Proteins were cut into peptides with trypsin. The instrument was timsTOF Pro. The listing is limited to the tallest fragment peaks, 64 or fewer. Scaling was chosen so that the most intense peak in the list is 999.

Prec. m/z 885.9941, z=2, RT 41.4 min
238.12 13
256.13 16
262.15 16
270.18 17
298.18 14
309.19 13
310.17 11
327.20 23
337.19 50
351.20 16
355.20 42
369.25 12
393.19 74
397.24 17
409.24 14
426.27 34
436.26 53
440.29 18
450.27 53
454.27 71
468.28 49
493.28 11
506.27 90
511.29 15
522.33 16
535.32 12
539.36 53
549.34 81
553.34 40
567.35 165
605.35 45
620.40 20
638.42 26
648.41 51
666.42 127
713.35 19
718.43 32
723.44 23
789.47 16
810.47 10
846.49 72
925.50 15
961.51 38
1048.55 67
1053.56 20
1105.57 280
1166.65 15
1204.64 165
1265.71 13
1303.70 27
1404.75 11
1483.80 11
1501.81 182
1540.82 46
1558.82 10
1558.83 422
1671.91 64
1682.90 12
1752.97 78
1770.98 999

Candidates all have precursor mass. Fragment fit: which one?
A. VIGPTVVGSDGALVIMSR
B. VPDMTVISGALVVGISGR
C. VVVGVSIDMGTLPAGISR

Candidate A.

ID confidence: 0.99
Fragment annotation: y(2) = 262.15 | y(3) = 393.19 | y(4) = 506.27 | y(5) = 605.35 | y(6) = 718.43 | y(7) = 789.47 | y(8) = 846.49 | y(9) = 961.51 | y(10) = 1048.55 | y(11) = 1105.57 | y(12) = 1204.64 | y(13) = 1303.70 | y(14) = 1404.75 | y(15) = 1501.81 | y(16) = 1558.83 | y(17) = 1671.91 | b(3) = 270.18 | b(5) = 468.28 | b(6) = 567.35 | b(7) = 666.42 | b(8) = 723.44 | b(9) = 810.47 | b(10) = 925.50 | b(12) = 1053.56 | b(13) = 1166.65 | b(14) = 1265.71 | y(15)-H2O = 1483.80 | y(16)-H2O = 1540.82 | b(5)-H2O = 450.27 | b(6)-H2O = 549.34 | b(7)-H2O = 648.41 | a(5) = 440.29 | a(6) = 539.36 | a(7) = 638.42 | p = 1770.98 | GPT-H2O internal = 238.12 | GPT internal = 256.13 | PTV internal = 298.18 | GPTV internal = 355.20 | PTVV internal = 397.24 | PTVVG internal = 454.27